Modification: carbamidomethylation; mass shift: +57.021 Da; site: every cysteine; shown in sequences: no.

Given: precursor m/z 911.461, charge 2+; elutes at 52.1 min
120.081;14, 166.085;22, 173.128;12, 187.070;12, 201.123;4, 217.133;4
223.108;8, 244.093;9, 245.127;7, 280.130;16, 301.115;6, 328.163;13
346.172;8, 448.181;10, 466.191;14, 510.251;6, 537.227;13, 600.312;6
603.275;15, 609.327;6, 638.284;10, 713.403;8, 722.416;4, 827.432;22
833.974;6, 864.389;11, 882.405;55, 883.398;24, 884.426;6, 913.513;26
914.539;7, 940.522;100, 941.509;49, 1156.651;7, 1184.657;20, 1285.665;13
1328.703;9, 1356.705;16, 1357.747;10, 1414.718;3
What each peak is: 166.085 (y1) | 223.108 (y2) | 280.130 (y3) | 466.191 (y5) | 537.227 (y6) | 638.284 (y7) | 882.405 (y9) | 201.123 (b2) | 600.312 (b5) | 713.403 (b6) | 827.432 (b7) | 940.522 (b8) | 1184.657 (b10) | 1285.665 (b11) | 1356.705 (b12) | 448.181 (y5-H2O) | 864.389 (y9-H2O) | 173.128 (a2) | 1156.651 (a10) | 187.070 (internal-GE) | 217.133 (internal-PF-CO) | 244.093 (internal-EN) | 245.127 (internal-PF) | 301.115 (internal-GEGG) | 603.275 (internal-PFTAGE) | 120.081 (imm F)
Top candidate: TVENRLNIPFTAGEGGF, 99%
Monoisotopic mass: 1820.9057 Da
Source protein: Protein YxeE (yxeE, P54944)
Observed mass: 1820.907 Da

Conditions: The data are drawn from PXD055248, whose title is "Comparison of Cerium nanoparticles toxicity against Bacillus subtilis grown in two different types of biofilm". Organism: Bacillus subtilis. Recorded for this sample: strain: NCIB3610. The protease used was trypsin. Measurements were performed with Q Exactive as the instrument.